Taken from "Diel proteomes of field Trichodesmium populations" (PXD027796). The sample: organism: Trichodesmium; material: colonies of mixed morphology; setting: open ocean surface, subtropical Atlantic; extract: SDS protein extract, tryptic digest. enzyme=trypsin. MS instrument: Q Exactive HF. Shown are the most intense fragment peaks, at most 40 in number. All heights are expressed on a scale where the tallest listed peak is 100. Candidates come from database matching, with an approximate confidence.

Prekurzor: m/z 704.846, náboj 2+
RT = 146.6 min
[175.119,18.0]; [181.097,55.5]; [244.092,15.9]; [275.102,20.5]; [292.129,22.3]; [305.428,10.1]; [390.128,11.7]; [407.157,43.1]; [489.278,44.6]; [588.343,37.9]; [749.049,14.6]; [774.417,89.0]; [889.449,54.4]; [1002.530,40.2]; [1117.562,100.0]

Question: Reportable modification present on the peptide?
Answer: Yes. Modification(s): deamidation on N5.

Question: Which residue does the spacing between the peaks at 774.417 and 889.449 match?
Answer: Gap: 115.032 | Match: asparagine (N) with deamidation | Residue mass: 115.027

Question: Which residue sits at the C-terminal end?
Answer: Arginine, i.e. R.

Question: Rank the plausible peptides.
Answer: YQDLN[Deamidated]WVTNVR
Confidence in the match: 99%

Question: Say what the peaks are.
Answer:
* 175.119 = y1
* 244.092 = int. QD
* 275.102 = b2-NH3
* 292.129 = b2
* 390.128 = b3-NH3
* 407.157 = b3
* 489.278 = y4
* 588.343 = y5
* 774.417 = y6
* 889.449 = y7
* 1002.530 = y8
* 1117.562 = y9